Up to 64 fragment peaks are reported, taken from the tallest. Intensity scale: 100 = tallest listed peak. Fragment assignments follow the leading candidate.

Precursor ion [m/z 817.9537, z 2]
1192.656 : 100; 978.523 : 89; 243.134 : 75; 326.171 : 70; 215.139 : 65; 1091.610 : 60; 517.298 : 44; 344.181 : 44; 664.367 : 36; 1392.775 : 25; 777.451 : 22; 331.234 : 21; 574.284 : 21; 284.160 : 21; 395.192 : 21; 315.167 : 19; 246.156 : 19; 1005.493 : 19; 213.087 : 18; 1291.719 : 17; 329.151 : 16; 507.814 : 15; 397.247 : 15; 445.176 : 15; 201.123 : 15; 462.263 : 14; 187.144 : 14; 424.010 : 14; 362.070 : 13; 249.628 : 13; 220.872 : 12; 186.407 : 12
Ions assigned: y3 at 331.234; y5 at 517.298; y6 at 664.367; y7 at 777.451; y9 at 978.523; y10 at 1091.610; y11 at 1192.656; y12 at 1291.719; y13 at 1392.775; b2 at 243.134; b3 at 344.181; b3-H2O at 326.171; a2 at 215.139; internal TV at 201.123; internal ISN at 315.167
Matches:
  IETVTISNLFGEAIK (almost certain, 99%)
Modifications: none; Elemental formula: C74H123N17O24; Mass error: +0.1 ppm; Bonds covered: 9 of 14; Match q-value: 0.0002; From protein: Ribose-phosphate pyrophosphokinase (prs, Q8KCQ2); Protein positions: 284-298; Organism: Chlorobaculum tepidum; Neutral mass: 1633.893 Da; Order taken from the database: I1-E2, S7-N8, G11-E12, A13-K15

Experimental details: The biological material was derived from Chlorobaculum tepidum TLS. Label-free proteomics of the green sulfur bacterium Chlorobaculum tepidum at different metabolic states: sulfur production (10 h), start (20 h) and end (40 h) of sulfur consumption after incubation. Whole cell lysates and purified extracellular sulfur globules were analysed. Conditions of this sample: material: extracellular sulfur globules; time: 20 hours post incubation. The digesting enzyme was trypsin. MS2 fragmentation method: HCD.